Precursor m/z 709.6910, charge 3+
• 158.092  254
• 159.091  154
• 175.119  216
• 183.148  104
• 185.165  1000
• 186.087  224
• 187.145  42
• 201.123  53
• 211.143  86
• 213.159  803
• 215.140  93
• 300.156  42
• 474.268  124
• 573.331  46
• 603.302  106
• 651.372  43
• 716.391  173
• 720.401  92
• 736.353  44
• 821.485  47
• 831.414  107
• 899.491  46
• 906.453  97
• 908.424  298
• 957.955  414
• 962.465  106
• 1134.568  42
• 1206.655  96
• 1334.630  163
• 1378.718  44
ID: VLVIC[+57.0215]AHAETAMDLEDALR, probability 99%
Modified residues: carbamidomethylation on C5
Formula: C90H151N25O30S2
Monoisotopic mass: 2126.0500 Da
Precursor mass error: +0.5 ppm
Matched intensity: 75%
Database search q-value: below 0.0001
Precursor neutral mass: 2126.051 Da
Ions assigned: 175.119 [y1 +R], 474.268 [y4 +DAL], 603.302 [y5 +E], 716.391 [y6 +L], 831.414 [y7 +D], 962.465 [y8 +M], 1334.630 [y12], 736.353 [y13++ +H], 908.424 [y16++ +IC[+57.0215]A], 957.955 [y17++ +V], 213.159 [b2 +VL], 158.092 [y1-NH3], 185.165 [a2], 300.156 [int. DAL]

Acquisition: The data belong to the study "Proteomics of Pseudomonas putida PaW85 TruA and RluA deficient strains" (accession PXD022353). Taxon: Pseudomonas putida KT2440. Recorded for this sample: strain: PaW85 (KT2440 isogenic); material: whole cells; genotype: rluA deletion; medium: M9 glucose + casamino acids; time: mid-log phase. Protease used: trypsin. Spectra from LTQ Orbitrap XL.